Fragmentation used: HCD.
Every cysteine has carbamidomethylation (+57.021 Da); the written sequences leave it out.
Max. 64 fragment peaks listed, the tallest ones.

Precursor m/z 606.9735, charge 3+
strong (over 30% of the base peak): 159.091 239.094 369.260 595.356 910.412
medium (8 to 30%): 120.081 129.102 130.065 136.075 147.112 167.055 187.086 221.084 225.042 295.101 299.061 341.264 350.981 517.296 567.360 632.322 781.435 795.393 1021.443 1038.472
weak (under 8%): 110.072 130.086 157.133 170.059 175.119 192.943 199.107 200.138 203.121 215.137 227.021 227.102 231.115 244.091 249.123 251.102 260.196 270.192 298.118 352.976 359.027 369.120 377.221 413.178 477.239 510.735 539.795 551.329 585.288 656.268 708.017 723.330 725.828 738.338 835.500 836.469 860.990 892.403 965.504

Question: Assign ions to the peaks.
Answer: y1-18 129.102, y1-17 130.086, imm Y 136.075, y1 147.112, imm W 159.091, internal PE-28 199.107, internal PE 227.102, internal QD 244.091, y2 260.196, b2 270.192, a3 341.264, b3 369.260, internal PEW 413.178, y8-18^2 510.735, y4 517.296, a5 567.360, b9-18^2 585.288, b5 595.356, y5 632.322, internal PEWQD 656.268, y11^2 725.828, b6 781.435, y6 795.393, y7-18 892.403, y7 910.412, y8-17 1021.443, y8 1038.472

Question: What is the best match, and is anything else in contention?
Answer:
1. RIVPEWQDYDQEIK, 99%

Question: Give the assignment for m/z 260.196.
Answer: The signal at m/z 260.196 corresponds to y2, namely the last 2 residues (IK), charge 1+.